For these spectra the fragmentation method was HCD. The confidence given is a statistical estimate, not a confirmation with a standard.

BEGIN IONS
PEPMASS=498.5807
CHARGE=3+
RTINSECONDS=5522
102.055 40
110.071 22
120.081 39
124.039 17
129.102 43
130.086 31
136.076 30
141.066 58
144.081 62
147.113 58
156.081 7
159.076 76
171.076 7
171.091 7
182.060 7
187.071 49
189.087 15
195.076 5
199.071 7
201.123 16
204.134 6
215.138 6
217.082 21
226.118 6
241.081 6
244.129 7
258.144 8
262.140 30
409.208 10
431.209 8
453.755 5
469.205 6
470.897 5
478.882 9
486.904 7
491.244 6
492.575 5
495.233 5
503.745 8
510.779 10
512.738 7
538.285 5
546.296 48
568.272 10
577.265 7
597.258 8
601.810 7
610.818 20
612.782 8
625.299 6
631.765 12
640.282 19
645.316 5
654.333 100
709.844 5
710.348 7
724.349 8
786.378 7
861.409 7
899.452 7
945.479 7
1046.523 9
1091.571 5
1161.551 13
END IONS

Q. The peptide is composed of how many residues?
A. 13 amino acid residues.

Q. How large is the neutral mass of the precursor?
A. Applying (m/z − 1.00728) × 3 yields 1492.720 Da.

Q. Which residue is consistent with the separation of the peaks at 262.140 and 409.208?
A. The residue mass of phenylalanine (F) is 147.068, which matches the gap of 147.068.

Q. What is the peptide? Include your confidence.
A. GESEANVREIFDK [99%]

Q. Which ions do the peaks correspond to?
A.
102.055  imm(E)
120.081  imm(F)
129.102  y1-18
130.086  y1-17
147.113  y1
159.076  a2
187.071  b2
189.087  internal ES-28
199.071  internal ES-18
217.082  internal ES
244.129  y2-18
262.140  y2
409.208  y3
453.755  y7^2
492.575  parent-18^3
510.779  y8^2
546.296  y9^2
601.810  y10-18^2
610.818  y10^2
654.333  y11^2
709.844  y12-18^2
710.348  y12-17^2

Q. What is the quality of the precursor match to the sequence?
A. Error +3.0 ppm vs. calculated m/z 498.5792.

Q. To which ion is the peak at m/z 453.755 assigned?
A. m/z 453.755 is assigned as y7^2, that is, the last 7 residues (VREIFDK), charge 2+.

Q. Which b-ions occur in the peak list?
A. b2.